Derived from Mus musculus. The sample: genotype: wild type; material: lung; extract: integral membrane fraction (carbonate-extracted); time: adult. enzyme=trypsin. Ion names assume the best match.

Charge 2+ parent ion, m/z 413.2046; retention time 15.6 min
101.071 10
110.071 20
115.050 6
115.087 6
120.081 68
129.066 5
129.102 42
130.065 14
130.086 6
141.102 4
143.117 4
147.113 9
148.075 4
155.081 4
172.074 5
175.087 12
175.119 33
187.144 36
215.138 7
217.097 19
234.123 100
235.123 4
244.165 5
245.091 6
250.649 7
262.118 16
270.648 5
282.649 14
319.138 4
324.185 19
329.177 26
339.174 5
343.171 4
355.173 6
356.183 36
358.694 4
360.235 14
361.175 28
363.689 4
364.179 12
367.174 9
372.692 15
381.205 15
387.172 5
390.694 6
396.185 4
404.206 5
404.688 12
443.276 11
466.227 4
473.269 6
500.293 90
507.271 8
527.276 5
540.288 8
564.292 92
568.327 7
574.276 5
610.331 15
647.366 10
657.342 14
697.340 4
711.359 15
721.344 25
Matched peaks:
mz,ion
175.12,y1 +R
360.24,y3 +GK
507.27,y4 +M[Oxidation]
564.29,y5 +G
282.65,y5²⁺
711.36,y6 +F
356.18,y6²⁺
262.12,b2 +NF
319.14,b3 +G
500.29,y5-CH4SO
250.65,y5-CH4SO²⁺
647.37,y6-CH4SO
324.19,y6-CH4SO²⁺
245.09,b2-NH3
234.12,a2
381.21,precursor-CH4SO²⁺
404.69,precursor-NH3²⁺
120.08,F immonium
Peptide: NFGM[Oxidation]GKR [99%]
Modified residues: oxidation on M4
Formula: C34H56N12O10S
Calculated monoisotopic mass: 824.3963 Da
Error: -2.0 ppm
Matched intensity: 54%
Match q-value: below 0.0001
Precursor neutral mass: 824.395 Da
Residues whose order the peaks leave open: G5-K6